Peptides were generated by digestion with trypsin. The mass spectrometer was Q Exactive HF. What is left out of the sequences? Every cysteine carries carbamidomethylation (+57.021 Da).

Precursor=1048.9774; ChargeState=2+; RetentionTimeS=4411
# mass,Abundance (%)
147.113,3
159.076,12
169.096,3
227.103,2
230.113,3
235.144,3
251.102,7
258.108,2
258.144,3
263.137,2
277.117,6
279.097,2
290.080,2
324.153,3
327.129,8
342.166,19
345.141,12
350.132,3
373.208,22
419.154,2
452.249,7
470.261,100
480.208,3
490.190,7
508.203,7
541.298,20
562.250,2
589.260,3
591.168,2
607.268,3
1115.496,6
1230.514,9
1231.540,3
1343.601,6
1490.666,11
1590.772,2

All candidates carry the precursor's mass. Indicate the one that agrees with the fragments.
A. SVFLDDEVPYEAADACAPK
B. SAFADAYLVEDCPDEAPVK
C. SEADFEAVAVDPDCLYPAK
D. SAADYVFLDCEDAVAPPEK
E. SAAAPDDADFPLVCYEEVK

Pick D, SAADYVFLDCEDAVAPPEK. Ion matches (b and y): 1 for A, 2 for B, 2 for C, 11 for D and 3 for E.

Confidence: 0.99
Fragment annotation:
y1+: 147.113
y3+: 373.208
y4+: 470.261
y5+: 541.298
y10+: 1115.496
y12+: 1343.601
b2+: 159.076
b3+: 230.113
b4+: 345.141
b5+: 508.203
b6+: 607.268
y2-H2O+: 258.144
y4-H2O+: 452.249
b4-H2O+: 327.129
b5-H2O+: 490.190
b6-H2O+: 589.260
a5+: 480.208
internal-AP: 169.096
internal-PE: 227.103
internal-YV-CO: 235.144
internal-DY-CO: 251.102
internal-AAD: 258.108
internal-YV: 263.137
internal-DY: 279.097
internal-CE: 290.080
internal-PPE: 324.153
internal-ADY: 350.132